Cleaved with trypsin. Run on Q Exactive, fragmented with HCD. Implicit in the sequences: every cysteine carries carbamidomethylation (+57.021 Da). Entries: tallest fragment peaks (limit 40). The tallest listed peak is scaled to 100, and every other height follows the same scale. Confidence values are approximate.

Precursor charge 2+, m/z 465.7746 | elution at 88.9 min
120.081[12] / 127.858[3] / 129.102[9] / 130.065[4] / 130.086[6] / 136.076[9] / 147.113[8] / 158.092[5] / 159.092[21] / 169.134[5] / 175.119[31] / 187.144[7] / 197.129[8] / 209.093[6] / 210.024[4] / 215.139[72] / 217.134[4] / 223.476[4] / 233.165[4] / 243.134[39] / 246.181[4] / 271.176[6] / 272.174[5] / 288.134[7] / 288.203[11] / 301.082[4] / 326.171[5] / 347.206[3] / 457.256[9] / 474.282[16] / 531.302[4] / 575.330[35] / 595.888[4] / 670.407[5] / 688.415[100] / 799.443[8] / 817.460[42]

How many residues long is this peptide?
It has 7 residues.

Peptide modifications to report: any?
No reportable modification.

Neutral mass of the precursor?
It is 929.535 Da, since (m/z − 1.00728) × 2 gives that value.

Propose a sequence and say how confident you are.
IELTWLR (confidence 0.99)

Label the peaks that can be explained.
175.119 → y1+ +R
288.203 → y2+ +L
474.282 → y3+ +W
575.330 → y4+ +T
688.415 → y5+ +L
817.460 → y6+ +E
243.134 → b2+ +IE
158.092 → y1-NH3+
271.176 → y2-NH3+
670.407 → y5-H2O+
799.443 → y6-H2O+
215.139 → a2+
457.256 → p-NH3++
288.134 → int. TW
159.092 → imm(W)

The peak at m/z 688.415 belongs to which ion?
What appears at m/z 688.415 is y5+, namely the last 5 residues (LTWLR), charge 1+.

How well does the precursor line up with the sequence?
theoretical_mz=465.7740; error=+1.3 ppm.

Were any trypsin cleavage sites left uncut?
No missed sites.

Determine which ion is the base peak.
The ion observed at m/z 688.415 is y5+. It represents the last 5 residues (LTWLR), charge 1+.